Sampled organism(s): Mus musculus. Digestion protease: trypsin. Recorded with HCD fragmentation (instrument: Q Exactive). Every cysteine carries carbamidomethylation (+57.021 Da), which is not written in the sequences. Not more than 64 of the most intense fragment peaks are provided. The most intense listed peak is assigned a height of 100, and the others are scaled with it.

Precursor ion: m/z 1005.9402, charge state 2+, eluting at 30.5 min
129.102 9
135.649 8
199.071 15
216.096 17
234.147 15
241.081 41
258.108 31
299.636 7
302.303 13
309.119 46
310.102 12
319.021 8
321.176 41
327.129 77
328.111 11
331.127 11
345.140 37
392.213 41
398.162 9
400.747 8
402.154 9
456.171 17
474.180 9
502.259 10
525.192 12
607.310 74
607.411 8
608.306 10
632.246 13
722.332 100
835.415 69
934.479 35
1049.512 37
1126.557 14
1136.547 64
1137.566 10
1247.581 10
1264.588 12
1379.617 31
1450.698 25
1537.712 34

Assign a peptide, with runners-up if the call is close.
ESQESADQSDVIDSQASSK
Confidence in the match: 0.99
Next best: none

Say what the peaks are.
234.147: y2, 321.176: y3, 392.213: y4, 607.310: y6, 722.332: y7, 835.415: y8, 934.479: y9, 1049.512: y10, 1136.547: y11, 1264.588: y12, 1379.617: y13, 1537.712: y15, 345.140: b3, 474.180: b4, 632.246: b6, 129.102: y1-H2O, 502.259: y5-H2O, 1247.581: y12-NH3, 199.071: b2-H2O, 327.129: b3-H2O, 328.111: b3-NH3, 456.171: b4-H2O, 216.096: SQ internal, 258.108: QE internal, 331.127: DQS internal

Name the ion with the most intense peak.
Ion y7 is the peak at m/z 722.332: the last 7 residues (DSQASSK), charge 1+.

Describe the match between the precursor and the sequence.
The computed m/z is 1005.9404; the error is therefore -0.2 ppm.